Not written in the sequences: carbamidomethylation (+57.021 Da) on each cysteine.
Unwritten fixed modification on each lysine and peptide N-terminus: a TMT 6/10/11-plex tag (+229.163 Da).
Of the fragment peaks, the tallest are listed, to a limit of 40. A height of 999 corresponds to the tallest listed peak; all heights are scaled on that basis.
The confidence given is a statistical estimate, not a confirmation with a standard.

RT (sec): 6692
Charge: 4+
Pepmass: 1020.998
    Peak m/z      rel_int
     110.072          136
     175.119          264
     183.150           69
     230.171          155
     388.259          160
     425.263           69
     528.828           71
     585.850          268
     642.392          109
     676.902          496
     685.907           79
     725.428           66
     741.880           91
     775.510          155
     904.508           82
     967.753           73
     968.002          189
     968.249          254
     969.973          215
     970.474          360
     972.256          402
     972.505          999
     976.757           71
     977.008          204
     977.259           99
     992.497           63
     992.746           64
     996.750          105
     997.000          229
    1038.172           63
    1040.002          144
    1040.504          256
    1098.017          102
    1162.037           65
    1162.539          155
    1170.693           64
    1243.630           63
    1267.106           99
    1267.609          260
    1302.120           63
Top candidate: SKTPPSNLS[+79.9663]PIEDAS[+79.9663]PTEELRQAAEMEELHR (0.90)
Modified residues: phosphorylation on S9 and phosphorylation on S15
Elemental formula: C161[13C]8H278N44[15N]2O64P2S
Matched intensity: 50%
Bond coverage: 8 of 30
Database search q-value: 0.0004
Protein's organism: Mus musculus
Residues whose order the peaks leave open: S1-T3, P4-S6, S9-S15, P16-E19, L20-E28, L29-H30
Fragment ions: 110.072 is immonium H, 175.119 is y1, 230.171 is intact tag, 388.259 is b3^2, 425.263 is y3, 528.828 is b6^2, 585.850 is b7^2, 642.392 is b8^2, 676.902 is b9-H3PO4^2, 725.428 is b10-H3PO4^2, 741.880 is y12^2, 775.510 is b3, 969.973 is y16^2, 970.474 is y16^2+i, 1040.002 is y18-H3PO4^2, 1040.504 is y18-H3PO4^2+i, 1170.693 is b7, 1267.106 is y22-H3PO4^2, 1267.609 is y22-H3PO4^2+i

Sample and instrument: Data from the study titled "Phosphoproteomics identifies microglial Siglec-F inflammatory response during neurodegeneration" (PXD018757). In terms of species, the sample is from Mus musculus. The protein sample was treated with trypsin for digestion. Fragmentation: HCD.